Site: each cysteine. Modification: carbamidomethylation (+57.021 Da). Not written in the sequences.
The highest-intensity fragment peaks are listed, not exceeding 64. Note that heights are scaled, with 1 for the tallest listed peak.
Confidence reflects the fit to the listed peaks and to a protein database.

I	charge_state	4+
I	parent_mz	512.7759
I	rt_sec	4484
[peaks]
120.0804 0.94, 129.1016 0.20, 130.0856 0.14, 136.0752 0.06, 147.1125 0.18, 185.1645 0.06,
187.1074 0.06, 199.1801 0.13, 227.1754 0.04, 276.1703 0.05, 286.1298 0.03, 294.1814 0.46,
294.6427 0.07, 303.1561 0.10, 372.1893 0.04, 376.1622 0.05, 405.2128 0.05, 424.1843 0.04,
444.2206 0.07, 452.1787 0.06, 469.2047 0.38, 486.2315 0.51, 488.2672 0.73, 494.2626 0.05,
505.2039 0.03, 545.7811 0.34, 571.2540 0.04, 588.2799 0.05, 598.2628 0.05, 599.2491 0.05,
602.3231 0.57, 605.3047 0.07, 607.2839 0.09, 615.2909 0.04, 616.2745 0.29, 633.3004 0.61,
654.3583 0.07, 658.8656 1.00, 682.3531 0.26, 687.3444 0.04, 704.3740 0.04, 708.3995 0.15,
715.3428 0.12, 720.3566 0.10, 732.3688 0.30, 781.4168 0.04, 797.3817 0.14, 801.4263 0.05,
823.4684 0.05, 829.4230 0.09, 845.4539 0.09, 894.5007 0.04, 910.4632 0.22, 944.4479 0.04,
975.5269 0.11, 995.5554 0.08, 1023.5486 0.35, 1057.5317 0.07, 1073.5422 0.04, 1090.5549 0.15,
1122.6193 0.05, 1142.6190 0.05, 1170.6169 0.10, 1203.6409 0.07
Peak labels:
  120.0804 imm F
  129.1016 y1-H2O
  130.0856 y1-NH3
  147.1125 y1
  199.1801 internal IL-CO
  227.1754 internal IL
  276.1703 y2-H2O
  294.1814 y2
  372.1893 b3
  376.1622 internal NNF
  405.2128 y3-H2O
  469.2047 b4-NH3
  486.2315 b4
  488.2672 y8^2+
  494.2626 y4
  505.2039 internal ENNF
  545.7811 y9^2+
  602.3231 y10^2+
  605.3047 a5
  615.2909 b5-H2O
  616.2745 b5-NH3
  633.3004 b5
  658.8656 y11^2+
  704.3740 a6
  708.3995 y12^2+
  715.3428 b6-NH3
  720.3566 y6
  732.3688 b6
  845.4539 b7
  975.5269 y8
  1090.5549 y9
  1203.6409 y10
Ranked matches:
  KENNFVILDVRPEAEFK | 99%
Chemical formula: C93H146N24O28
Precursor error: +0.3 ppm
Share of listed intensity explained: 76%
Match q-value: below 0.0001
Species: Pisum sativum

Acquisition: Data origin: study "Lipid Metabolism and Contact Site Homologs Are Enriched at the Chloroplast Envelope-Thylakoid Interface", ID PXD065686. organism=Lathyrus oleraceus. The sample: material: chloroplast membrane fraction; extract: sucrose gradient membrane fraction, in-gel tryptic digest. Proteins were proteolysed with trypsin. The mass spectrometer used for acquisition was Orbitrap Eclipse.